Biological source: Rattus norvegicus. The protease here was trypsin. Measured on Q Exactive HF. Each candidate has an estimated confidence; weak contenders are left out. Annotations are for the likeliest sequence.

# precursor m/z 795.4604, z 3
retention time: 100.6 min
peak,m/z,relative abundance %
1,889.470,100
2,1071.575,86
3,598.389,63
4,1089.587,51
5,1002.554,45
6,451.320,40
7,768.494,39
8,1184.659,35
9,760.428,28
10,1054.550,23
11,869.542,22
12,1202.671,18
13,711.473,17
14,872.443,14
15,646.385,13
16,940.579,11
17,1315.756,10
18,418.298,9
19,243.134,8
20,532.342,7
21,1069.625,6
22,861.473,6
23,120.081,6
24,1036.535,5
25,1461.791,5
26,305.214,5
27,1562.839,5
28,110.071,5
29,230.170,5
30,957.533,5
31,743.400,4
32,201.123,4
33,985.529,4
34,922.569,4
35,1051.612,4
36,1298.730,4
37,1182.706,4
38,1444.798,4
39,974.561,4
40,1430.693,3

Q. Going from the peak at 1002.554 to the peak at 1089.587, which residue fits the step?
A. Observed 87.033, residue mass 87.032, matched to serine (S).

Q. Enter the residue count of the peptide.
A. Its length is 16 residues.

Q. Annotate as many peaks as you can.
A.
451.320 y1 +K[+304.2071]
598.389 y2 +F
711.473 y3 +L
768.494 y4 +G
869.542 y5 +T
940.579 y6 +A
1069.625 y7 +E
1182.706 y8 +L
418.298 b1 +[+304.2071]-L
532.342 b2 +N
646.385 b3 +N
760.428 b4 +N
889.470 b5 +E
1002.554 b6 +I
1089.587 b7 +S
1202.671 b8 +I
1315.756 b9 +L
1444.798 b10 +E
922.569 y6-18
1051.612 y7-18
743.400 b4-17
872.443 b5-17
985.529 b6-17
1071.575 b7-18
1184.659 b8-18
1298.730 b9-17
861.473 a5
974.561 a6
201.123 int(IS)
243.134 int(EI)
120.081 immonium F
305.214 intact tag

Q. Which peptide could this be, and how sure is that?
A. {"[+304.2071]-LNNNEISILEATGLFK[+304.2071]": "99%"}

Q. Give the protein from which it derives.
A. Slit homolog 1 protein (Slit1, O88279), residues 547 to 562; number of other genes with the same peptide: 1.

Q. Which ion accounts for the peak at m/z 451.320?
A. The identity of the m/z 451.320 peak is y1: the last residue (K), charge 1+.